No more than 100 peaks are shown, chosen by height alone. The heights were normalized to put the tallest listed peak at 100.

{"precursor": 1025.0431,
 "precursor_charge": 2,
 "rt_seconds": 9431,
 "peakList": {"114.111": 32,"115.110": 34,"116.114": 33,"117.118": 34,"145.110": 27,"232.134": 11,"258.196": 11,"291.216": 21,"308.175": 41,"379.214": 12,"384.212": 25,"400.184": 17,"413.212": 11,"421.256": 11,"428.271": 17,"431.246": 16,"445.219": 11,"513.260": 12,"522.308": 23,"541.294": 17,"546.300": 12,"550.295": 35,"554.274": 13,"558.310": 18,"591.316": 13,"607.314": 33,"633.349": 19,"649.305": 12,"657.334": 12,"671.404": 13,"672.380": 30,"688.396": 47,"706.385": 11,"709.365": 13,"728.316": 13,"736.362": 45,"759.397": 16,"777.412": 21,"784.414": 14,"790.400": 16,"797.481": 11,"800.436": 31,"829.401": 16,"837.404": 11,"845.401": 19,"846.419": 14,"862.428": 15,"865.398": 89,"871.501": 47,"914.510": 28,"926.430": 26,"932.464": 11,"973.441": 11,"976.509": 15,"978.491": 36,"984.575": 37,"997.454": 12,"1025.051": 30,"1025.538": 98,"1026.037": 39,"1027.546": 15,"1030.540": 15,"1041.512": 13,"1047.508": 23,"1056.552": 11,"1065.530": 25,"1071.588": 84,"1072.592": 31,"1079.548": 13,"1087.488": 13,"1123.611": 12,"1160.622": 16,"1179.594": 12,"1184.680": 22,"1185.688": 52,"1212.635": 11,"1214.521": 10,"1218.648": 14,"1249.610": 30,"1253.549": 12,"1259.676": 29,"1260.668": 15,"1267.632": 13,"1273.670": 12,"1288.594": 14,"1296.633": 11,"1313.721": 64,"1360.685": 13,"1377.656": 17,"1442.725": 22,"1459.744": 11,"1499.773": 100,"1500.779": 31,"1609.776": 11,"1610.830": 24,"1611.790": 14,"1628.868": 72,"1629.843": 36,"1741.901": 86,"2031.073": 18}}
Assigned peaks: 114.111 = reporter ion | 115.110 = reporter ion | 116.114 = reporter ion | 117.118 = reporter ion | 145.110 = cleaved tag | 308.175 = b1 | 421.256 = b2 | 522.308 = a3 | 550.295 = b3 | 607.314 = b4 | 671.404 = y6 | 736.362 = b5 | 837.404 = a6 | 865.398 = b6 | 871.501 = y8 | 978.491 = b7 | 984.575 = y9 | 1025.051 = precursor^2 | 1047.508 = b8-H2O | 1065.530 = b8 | 1184.680 = y11 | 1313.721 = y12 | 1360.685 = b11-H2O | 1499.773 = y14 | 1500.779 = y14+i | 1610.830 = y15-H2O | 1611.790 = y15-NH3 | 1628.868 = y15 | 1741.901 = y16
Potential peptides:
1) (itraq4)-YLEGEEISIAELQAALR	0.99
Mods: an iTRAQ 4-plex tag on the N-terminus; Monoisotopic mass: 2048.0912 Da; Precursor mass error: -9.5 ppm; Share of listed intensity explained: 44%; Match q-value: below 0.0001; Source protein: Elongation factor G (fusA, B5ELX6); Residues: 237-253; Organism: Acidithiobacillus ferrooxidans; Measured neutral mass: 2048.072 Da; Residues the ladder does not order: A10-E11, L12-R17

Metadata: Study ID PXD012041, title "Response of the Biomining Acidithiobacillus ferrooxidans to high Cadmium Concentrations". The sample comes from Acidithiobacillus ferrooxidans ATCC 53993. Conditions of this sample: strain: ATCC 53993; material: cells; itraq mix: control (114), adapted to 100 mM CdSO4 (115), 60 min shock in 75 mM CdSO4 (116). Digestion: trypsin. Source instrument: TripleTOF 5600.